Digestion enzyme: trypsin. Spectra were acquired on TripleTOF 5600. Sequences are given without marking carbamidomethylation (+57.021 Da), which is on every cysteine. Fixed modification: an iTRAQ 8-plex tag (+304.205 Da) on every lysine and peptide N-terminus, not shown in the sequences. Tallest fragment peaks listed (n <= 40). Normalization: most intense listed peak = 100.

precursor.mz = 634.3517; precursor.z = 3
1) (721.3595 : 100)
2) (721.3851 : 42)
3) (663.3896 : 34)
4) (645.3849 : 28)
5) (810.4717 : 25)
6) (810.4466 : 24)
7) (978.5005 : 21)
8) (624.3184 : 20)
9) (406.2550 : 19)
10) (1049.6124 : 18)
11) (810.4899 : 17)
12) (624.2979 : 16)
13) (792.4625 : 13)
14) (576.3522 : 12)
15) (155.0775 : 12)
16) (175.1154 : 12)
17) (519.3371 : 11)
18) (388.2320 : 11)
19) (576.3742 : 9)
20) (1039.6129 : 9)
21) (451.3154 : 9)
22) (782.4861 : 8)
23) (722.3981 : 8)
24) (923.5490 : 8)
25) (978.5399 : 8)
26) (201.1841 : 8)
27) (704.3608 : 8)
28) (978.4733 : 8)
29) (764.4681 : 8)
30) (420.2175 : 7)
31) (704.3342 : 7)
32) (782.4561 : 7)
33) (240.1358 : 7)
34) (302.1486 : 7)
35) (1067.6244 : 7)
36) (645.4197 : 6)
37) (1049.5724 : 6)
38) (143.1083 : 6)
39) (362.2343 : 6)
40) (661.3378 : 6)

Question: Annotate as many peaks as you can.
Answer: [(420.22, "y4"), (624.32, "y6"), (721.36, "y7"), (978.50, "y10"), (406.26, "b1"), (519.34, "b2"), (576.37, "b3"), (663.39, "b4"), (810.47, "b5"), (923.55, "b6"), (1067.62, "b8"), (704.33, "y7-17"), (645.38, "b4-18"), (792.46, "b5-18"), (1049.61, "b8-18"), (1039.61, "a8"), (302.15, "int(PGF)")]

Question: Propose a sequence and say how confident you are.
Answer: TLGSFLGSLPGFSSAR
Estimated probability: 99%

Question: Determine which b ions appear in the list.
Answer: b1, b2, b3, b4, b5, b6 and b8.

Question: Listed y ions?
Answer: y4, y6, y7 and y10.